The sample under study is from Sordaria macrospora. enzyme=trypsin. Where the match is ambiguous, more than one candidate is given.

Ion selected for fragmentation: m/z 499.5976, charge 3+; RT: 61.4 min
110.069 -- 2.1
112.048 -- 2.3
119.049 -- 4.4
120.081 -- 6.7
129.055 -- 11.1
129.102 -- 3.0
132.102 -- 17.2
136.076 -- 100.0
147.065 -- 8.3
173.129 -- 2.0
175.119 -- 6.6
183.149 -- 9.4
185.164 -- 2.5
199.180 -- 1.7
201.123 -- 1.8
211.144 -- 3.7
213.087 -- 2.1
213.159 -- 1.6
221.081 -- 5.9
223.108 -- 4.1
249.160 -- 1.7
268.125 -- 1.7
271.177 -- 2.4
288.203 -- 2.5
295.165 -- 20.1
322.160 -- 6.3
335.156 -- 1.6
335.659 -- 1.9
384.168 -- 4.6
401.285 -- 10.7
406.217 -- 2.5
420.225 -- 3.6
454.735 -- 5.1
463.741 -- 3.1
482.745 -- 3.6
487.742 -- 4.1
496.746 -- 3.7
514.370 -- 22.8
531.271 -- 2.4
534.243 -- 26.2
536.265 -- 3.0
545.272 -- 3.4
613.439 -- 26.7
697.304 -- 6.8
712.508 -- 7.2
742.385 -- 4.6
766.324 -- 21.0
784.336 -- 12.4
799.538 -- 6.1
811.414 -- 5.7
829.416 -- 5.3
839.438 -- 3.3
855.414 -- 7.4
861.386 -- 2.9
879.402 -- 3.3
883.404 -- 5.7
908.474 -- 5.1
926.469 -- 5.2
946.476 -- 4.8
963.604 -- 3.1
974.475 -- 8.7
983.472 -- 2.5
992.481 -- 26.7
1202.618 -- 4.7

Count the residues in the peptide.
Peptide length = 12 residues.

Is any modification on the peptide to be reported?
No modifications to list.

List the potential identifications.
KHSEFISYPIYL
Confidence: confident, 99%

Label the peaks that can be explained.
immonium H = 110.07; immonium F = 120.08; y1 = 132.10; immonium Y = 136.08; internal IS-CO = 173.13; internal PI-CO = 183.15; internal IS = 201.12; internal PI = 211.14; y2 = 295.17; b8-H2O 2+ = 487.74; b8 2+ = 496.75; b9-H2O 2+ = 536.27; b9 2+ = 545.27; b6 = 742.39; b7-H2O = 811.41; b7 = 829.42; b8-H2O = 974.48; b8 = 992.48; b10 = 1202.62

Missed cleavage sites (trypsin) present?
1 altogether: after K1.

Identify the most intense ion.
It is immonium Y at m/z 136.076: the immonium ion of tyrosine.